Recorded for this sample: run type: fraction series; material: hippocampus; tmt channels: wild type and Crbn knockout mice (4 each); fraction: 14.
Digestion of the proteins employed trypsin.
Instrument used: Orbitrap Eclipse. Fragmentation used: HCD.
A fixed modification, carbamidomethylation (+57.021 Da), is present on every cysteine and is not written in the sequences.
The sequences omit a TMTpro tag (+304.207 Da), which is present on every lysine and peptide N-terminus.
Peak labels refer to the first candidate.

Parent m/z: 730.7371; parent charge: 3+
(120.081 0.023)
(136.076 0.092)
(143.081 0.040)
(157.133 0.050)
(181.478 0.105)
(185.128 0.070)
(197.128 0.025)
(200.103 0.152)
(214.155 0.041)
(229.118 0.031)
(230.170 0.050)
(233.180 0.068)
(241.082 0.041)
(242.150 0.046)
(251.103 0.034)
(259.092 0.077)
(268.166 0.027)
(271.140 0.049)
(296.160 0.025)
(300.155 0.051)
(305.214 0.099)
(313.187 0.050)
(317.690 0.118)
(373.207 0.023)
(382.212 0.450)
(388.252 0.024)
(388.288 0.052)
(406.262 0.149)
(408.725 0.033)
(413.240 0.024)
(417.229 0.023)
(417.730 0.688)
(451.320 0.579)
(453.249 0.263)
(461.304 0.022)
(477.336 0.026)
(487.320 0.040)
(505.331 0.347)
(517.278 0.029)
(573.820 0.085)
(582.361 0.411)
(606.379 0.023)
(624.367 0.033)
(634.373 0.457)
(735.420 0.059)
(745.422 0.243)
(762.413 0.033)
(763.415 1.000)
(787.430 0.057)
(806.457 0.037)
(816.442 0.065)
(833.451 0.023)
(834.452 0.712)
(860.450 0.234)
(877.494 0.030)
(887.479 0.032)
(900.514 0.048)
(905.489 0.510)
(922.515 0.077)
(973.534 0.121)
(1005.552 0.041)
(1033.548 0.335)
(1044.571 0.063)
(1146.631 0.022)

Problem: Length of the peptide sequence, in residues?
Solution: It has 14 residues.

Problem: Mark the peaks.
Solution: 136.076 is imm. Y, 143.081 is int(AA), 157.133 is int(LA-CO), 185.128 is int(LA), 200.103 is int(AQ), 214.155 is int(QL-CO), 229.118 is int(VE), 241.082 is int(EE-H2O), 242.150 is int(QL), 259.092 is int(EE), 271.140 is int(AAQ), 300.155 is int(ALD), 305.214 is intact tag, 313.187 is int(AQL), 406.262 is b1, 413.240 is int(LALD), 451.320 is y1, 477.336 is a2, 487.320 is b2-H2O, 505.331 is b2, 582.361 is y2, 606.379 is a3, 634.373 is b3, 735.420 is a4, 745.422 is y3, 763.415 is b4, 806.457 is a5, 816.442 is b5-H2O, 834.452 is b5, 860.450 is y4, 877.494 is a6, 887.479 is b6-H2O, 905.489 is b6, 973.534 is y5, 1005.552 is a7, 1033.548 is b7, 1044.571 is y6, 1146.631 is b8

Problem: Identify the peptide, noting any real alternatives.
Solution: TVEEAAQLALDYMK
Match confidence: 99%

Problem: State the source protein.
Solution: Isoaspartyl peptidase/L-asparaginase (Asrgl1, Q8C0M9, Mus musculus), residues 260 to 273.

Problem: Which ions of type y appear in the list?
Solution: y1, y2, y3, y4, y5 and y6.

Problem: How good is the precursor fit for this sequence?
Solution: The calculated m/z equals 730.7372; accordingly, the error equals -0.2 ppm.

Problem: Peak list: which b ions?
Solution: b1, b2, b3, b4, b5, b6, b7 and b8.